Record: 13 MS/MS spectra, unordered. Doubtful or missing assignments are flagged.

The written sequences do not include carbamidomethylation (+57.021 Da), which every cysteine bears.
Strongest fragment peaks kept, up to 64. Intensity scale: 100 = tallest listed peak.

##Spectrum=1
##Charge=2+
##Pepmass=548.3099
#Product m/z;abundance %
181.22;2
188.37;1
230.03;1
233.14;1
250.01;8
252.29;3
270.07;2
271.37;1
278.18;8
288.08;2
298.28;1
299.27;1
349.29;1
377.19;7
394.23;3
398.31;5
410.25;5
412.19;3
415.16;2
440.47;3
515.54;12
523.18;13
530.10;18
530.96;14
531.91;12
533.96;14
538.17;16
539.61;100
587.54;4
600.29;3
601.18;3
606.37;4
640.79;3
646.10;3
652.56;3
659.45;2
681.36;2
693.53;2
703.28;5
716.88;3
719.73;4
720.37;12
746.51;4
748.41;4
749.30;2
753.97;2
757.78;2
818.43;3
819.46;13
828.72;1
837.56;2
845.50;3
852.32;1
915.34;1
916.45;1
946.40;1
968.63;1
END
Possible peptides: no peptide assigned

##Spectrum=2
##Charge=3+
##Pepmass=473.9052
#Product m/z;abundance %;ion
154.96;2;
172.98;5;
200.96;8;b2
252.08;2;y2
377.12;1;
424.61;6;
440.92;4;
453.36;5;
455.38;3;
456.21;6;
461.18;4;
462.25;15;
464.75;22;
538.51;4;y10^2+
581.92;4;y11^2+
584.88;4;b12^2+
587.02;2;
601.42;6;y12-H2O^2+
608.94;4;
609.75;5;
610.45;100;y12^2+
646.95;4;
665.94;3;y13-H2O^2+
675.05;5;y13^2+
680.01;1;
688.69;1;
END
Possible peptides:
1. AEGSSNSVVHAETK[+4.0251]	0.90

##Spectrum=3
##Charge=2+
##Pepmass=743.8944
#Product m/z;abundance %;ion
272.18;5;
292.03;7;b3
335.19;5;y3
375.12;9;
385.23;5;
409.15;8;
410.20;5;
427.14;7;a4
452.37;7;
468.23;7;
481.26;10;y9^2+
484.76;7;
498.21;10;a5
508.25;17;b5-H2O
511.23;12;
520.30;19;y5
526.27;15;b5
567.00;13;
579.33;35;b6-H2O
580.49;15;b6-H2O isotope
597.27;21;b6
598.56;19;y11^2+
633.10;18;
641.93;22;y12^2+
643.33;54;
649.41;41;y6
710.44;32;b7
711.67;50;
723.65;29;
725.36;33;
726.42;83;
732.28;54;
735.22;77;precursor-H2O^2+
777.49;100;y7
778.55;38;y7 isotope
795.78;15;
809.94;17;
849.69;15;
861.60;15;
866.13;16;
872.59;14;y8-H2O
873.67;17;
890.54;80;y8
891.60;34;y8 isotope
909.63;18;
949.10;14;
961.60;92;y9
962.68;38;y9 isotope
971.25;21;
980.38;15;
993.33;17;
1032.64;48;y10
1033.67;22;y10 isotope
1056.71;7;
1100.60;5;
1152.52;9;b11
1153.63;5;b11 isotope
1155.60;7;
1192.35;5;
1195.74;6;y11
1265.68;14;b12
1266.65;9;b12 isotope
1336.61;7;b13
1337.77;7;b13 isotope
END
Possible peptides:
1. FGSYAAIQENALAK[+4.0251]	0.99

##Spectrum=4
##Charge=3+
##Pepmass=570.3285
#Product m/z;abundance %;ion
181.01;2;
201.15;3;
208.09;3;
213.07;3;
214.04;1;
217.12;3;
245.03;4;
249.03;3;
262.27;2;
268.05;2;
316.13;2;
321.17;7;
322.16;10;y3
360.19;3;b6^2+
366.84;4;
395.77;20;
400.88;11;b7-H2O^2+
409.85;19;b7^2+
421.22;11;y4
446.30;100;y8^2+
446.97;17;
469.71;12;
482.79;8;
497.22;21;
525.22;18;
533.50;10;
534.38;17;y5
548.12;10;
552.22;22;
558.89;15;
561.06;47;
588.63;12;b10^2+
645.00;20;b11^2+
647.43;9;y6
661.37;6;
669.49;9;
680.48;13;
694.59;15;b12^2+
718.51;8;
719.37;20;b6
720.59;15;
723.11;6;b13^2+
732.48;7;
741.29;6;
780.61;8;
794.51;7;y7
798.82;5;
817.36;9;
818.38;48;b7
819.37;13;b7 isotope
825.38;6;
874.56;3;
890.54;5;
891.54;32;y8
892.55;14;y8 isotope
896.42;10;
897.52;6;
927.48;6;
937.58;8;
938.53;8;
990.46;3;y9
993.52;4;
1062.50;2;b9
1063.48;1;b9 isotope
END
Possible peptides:
1. VK[+4.0251]EDENVPFLLVGNK[+4.0251]	0.99

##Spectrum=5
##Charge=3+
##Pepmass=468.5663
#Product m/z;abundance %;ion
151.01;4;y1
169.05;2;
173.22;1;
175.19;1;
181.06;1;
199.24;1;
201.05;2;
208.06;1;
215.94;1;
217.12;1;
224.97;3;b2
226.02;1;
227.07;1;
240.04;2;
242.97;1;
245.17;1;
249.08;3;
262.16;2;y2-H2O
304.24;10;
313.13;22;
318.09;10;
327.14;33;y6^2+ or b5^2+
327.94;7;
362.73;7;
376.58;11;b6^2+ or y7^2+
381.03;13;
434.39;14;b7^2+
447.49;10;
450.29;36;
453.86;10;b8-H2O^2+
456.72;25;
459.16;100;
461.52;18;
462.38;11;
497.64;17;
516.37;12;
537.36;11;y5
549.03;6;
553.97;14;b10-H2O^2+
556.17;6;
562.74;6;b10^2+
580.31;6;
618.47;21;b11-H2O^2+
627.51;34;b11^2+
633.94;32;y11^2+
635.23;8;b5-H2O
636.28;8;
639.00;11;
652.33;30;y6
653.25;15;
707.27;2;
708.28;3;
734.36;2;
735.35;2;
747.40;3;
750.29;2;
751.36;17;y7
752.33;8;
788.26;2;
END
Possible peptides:
1. HSQYHVDGSLEK[+4.0251]	0.99

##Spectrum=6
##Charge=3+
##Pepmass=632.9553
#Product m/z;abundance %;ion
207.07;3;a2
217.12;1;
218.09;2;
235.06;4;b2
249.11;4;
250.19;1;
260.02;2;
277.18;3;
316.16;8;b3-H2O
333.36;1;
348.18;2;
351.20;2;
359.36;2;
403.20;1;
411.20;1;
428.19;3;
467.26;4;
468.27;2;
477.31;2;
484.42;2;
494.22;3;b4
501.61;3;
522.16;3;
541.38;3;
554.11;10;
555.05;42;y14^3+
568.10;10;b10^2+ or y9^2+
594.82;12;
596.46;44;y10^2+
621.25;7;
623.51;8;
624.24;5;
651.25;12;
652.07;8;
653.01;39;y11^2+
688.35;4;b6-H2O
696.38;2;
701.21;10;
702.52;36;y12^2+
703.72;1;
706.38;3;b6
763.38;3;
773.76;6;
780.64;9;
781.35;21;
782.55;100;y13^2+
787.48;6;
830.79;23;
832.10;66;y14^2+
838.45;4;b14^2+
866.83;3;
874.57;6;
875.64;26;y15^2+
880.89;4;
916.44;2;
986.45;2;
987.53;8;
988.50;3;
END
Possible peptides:
1. FSVCVLGDQQHCDEAK[+4.0251]	0.99

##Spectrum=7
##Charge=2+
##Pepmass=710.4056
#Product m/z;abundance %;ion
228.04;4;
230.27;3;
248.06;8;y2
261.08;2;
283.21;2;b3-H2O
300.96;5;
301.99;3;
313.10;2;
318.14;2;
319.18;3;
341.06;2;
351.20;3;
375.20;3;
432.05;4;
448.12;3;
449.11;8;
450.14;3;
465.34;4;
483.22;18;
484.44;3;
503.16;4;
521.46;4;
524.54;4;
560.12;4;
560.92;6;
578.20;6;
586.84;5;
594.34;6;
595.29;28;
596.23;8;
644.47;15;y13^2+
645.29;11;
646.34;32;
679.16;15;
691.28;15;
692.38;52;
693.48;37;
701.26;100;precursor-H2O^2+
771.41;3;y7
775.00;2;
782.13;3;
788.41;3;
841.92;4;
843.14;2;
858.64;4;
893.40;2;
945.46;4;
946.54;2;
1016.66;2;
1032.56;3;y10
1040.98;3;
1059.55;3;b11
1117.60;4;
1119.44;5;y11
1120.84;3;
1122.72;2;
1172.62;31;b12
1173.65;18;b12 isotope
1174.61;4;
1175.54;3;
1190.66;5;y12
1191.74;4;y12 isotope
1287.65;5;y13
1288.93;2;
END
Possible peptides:
1. K[+4.0251]PASSSSAPQNIPK[+4.0251]	0.99

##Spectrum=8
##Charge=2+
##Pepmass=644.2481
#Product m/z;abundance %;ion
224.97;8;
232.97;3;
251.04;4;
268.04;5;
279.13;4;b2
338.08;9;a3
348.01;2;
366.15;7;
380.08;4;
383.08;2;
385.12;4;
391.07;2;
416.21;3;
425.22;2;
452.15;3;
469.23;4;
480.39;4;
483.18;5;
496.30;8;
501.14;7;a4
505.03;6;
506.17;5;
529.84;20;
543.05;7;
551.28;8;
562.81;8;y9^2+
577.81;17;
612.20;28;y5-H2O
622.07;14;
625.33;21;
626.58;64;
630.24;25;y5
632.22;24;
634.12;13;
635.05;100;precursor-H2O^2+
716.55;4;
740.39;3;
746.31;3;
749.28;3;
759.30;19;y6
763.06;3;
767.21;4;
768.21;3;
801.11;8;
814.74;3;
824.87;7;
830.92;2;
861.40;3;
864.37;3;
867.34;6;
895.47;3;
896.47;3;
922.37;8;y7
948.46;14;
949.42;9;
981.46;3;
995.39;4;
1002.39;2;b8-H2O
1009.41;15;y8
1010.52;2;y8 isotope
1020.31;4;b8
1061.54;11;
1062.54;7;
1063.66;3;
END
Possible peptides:
1. YDSYESCDSR[+6.0201]	0.99

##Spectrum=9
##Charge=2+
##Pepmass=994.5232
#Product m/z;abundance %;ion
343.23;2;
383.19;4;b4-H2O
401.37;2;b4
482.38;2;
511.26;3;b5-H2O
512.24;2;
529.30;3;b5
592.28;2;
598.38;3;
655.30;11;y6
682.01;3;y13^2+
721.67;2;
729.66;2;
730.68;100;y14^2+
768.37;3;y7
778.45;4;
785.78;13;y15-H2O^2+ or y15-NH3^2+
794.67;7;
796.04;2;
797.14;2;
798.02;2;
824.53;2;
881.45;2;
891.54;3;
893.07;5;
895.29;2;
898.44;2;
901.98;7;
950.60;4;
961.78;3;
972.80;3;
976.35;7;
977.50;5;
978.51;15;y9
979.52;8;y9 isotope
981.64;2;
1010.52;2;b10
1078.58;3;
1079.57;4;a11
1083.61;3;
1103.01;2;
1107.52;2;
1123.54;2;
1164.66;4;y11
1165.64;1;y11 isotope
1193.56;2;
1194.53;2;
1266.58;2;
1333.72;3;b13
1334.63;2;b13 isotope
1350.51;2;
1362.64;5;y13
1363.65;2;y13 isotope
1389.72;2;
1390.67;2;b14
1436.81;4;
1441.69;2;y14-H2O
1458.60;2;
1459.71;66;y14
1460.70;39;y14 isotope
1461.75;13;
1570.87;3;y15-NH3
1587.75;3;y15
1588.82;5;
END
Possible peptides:
1. SVTIQPPTGEPLLGNDSTR[+6.0201]	0.99

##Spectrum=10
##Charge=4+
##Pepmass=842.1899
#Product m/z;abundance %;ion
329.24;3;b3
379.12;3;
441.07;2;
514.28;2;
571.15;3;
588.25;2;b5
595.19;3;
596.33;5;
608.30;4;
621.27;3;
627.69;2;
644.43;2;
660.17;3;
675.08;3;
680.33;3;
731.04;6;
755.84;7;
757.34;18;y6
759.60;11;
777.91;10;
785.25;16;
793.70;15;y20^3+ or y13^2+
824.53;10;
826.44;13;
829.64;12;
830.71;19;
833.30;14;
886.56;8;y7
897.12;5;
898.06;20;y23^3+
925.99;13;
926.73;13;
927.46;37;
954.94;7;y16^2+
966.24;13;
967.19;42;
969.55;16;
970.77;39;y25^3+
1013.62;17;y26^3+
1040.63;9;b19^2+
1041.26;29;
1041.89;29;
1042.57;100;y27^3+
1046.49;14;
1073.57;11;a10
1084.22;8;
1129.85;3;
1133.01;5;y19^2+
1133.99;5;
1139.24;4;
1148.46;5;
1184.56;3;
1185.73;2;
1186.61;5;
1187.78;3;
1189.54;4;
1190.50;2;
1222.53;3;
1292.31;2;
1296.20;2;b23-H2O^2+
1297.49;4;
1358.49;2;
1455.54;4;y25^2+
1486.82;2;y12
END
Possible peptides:
1. LQSQMSGQQLVEQSHVVLSTLWEPHITQR[+6.0201]	0.99

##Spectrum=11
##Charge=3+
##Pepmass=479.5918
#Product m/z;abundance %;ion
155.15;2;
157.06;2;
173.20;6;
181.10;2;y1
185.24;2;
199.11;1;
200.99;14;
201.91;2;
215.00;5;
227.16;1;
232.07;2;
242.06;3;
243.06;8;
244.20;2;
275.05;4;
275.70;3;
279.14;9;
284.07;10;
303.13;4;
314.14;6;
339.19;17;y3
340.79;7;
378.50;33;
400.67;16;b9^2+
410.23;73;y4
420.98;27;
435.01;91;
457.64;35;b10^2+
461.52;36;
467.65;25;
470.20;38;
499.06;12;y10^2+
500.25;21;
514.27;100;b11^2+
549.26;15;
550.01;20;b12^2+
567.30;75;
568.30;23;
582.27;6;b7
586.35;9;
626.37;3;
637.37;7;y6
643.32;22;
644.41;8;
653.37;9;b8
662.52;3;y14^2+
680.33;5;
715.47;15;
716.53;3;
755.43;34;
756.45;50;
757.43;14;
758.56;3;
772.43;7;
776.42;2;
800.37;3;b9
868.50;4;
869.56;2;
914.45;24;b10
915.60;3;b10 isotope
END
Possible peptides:
1. IPAASAAAM[+15.9949]NLASAR[+6.0201]	0.90

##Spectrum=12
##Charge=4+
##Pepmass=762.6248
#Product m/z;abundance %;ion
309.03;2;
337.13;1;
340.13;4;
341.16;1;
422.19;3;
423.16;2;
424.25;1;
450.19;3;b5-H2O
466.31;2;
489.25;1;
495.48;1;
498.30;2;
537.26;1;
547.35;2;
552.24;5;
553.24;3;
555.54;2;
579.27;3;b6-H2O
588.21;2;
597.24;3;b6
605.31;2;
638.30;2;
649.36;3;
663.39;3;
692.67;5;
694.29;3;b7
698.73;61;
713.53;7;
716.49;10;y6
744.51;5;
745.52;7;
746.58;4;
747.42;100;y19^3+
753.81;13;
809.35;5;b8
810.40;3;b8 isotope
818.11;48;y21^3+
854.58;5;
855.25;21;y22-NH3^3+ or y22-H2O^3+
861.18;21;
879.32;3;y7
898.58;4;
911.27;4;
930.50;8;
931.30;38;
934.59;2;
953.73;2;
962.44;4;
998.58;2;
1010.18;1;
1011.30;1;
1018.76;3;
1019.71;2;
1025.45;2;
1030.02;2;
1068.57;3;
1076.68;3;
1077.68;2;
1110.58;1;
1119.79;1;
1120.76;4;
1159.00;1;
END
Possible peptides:
1. EGAPIEPDPPVSHWK[+4.0251]PEAVQYYEDGAR[+6.0201]	0.90

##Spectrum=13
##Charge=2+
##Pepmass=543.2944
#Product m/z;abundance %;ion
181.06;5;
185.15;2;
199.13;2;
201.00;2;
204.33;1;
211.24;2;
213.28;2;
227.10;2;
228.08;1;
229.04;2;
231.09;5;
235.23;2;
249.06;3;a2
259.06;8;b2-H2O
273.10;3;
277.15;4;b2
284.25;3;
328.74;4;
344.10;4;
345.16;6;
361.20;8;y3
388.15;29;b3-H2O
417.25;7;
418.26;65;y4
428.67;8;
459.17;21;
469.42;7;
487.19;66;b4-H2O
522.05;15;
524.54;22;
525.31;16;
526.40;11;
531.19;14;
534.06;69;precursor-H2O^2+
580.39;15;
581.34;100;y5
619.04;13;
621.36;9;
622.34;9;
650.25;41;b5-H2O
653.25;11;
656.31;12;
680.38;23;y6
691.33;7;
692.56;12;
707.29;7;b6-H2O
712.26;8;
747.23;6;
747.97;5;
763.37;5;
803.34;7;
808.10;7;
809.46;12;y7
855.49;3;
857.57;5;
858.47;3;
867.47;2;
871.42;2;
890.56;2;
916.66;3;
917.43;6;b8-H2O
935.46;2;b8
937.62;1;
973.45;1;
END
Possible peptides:
1. EFEVYGPIK[+4.0251]	0.99

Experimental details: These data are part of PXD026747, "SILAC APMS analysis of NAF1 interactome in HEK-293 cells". Taxon: Homo sapiens. Protease: trypsin. Data acquired on LTQ Orbitrap Elite. The fragment scans are low resolution (about ±0.5 m/z).